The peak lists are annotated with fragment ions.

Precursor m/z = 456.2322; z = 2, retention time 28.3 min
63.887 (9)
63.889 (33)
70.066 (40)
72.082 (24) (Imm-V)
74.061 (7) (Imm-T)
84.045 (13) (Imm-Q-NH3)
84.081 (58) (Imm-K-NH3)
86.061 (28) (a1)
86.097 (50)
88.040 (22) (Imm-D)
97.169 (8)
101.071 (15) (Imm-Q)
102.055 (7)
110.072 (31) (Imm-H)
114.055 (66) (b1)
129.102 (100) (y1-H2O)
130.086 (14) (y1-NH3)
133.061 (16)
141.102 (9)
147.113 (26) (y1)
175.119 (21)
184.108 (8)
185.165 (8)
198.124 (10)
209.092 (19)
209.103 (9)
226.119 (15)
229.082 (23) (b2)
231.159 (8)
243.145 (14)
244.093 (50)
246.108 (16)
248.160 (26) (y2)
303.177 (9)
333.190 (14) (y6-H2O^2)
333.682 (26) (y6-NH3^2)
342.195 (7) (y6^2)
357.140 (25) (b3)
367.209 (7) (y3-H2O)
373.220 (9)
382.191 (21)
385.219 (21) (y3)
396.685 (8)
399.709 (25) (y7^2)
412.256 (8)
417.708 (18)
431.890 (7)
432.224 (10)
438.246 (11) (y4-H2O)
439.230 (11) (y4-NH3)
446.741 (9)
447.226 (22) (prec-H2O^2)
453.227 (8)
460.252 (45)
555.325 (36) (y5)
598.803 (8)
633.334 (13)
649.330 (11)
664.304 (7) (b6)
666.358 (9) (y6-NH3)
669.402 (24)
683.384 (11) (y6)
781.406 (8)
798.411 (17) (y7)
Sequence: [+42.0106]-ADQVAHTK 99%
Chemical formula: C38H62N12O14
Mass error: -1.1 ppm
Backbone bonds with an ion: 6 of 7
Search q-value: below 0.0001
Order not shown by the fragments: V4-A5

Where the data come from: The biological material was derived from Drosophila melanogaster. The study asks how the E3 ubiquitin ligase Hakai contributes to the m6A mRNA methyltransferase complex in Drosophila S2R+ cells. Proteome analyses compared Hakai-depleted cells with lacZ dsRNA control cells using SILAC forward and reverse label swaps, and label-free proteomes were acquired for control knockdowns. The sample: strain: S2R+; material: cells; genotype: control knockdown (lacZ dsRNA). Proteins were subjected to digestion with trypsin. Fragmentation was carried out by HCD, with Q Exactive Plus as the instrument.